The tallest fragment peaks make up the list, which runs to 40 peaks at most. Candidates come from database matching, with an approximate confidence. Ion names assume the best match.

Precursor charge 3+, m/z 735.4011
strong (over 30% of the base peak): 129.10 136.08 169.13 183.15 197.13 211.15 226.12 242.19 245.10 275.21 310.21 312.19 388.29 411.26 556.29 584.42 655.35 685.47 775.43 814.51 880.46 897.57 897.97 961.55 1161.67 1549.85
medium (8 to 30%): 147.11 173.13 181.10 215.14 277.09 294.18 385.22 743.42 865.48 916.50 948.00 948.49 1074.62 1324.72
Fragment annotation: b6 655.35 | b2 197.13 | int(PQ) 226.12 | int(PM[Oxidation]) 245.10 | y5 584.42 | int(PI-CO) 183.15 | y1-H2O 129.10 | y8 961.55 | int(PIT) 312.19 | imm Y 136.08 | a2 169.13 | y7 814.51 | int(PI) 211.15 | b4 411.26 | y6 685.47 | y13 2+ 775.43 | int(PITPM[Oxidation]) 556.29 | y2 275.21 | y10 1161.67 | b8 880.46 | y3 388.29 | y13 1549.85 | int(LK) 242.19 | b3 310.21 | y16 2+ 948.00 | y11 1324.72 | int(PIT-H2O) 294.18 | y1 147.11 | int(M[Oxidation]E) 277.09 | y9 1074.62 | y13-CH4SO 2+ 743.42 | int(IT) 215.14
Plausible peptides: {"VPITPM[Oxidation]PQYSIM[Oxidation]ETPVLKK": 0.99}
Mods: oxidation on M6 and oxidation on M12
Molecular formula: C100H166N22O29S2
Monoisotopic mass: 2203.1633 Da
Share of listed intensity explained: 87%
Bonds covered: 14 of 18
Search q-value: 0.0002
Protein: Structure-specific endonuclease subunit SLX4 (SLX4, Q8IY92)
Protein's organism: Homo sapiens
Neutral mass: 2203.181 Da
Order not shown by the fragments: V1-P2, P5-M6, P7-Q8, P15-V16

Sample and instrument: The analysed material came from Homo sapiens. Proteins were cut into peptides with trypsin. Measured on Q Exactive (HCD).